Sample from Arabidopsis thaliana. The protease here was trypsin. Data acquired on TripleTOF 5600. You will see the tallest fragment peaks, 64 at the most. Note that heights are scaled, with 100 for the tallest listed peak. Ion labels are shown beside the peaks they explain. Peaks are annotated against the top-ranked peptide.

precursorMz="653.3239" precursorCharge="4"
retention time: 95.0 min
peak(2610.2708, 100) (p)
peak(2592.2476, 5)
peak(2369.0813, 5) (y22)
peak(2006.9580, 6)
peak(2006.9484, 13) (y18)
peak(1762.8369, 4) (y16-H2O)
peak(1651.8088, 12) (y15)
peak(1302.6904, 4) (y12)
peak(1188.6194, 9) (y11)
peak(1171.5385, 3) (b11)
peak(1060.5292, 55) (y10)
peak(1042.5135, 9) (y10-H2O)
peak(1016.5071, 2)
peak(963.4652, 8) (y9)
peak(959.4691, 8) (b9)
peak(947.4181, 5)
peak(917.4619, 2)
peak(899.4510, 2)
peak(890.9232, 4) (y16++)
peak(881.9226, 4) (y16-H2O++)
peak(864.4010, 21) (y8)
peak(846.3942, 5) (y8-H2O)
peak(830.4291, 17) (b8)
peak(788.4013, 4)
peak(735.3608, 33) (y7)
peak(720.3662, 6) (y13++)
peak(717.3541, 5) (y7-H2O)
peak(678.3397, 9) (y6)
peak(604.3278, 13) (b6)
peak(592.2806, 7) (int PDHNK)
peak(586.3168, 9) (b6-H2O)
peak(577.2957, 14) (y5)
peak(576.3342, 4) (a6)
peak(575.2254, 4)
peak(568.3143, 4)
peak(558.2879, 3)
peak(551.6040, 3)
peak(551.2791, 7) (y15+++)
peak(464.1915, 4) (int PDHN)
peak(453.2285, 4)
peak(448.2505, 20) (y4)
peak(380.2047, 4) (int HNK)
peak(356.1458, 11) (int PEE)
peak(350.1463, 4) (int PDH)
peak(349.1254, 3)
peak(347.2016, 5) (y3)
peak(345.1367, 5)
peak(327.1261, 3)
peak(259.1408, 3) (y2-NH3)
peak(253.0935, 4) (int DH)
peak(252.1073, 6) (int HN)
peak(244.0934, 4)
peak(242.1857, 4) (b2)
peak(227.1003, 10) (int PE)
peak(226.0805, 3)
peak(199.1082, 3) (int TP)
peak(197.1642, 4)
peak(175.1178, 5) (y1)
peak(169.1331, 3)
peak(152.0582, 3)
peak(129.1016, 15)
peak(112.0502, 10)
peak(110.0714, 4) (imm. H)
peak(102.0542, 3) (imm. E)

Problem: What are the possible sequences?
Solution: KLSSSTPEEPDHNKPVEGTETATR [confident]

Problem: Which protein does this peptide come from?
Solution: Nodulin-related protein 2 (At1g13930, Q9XI93), residues 10 to 33; it is shared, with other genes numbering 1.

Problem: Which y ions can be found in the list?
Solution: y1, y3, y4, y5, y6, y7, y8, y9, y10, y11, y12, y13, y15, y16, y18 and y22.

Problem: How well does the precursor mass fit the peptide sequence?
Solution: +3.7 ppm, based on a calculated m/z of 653.3215.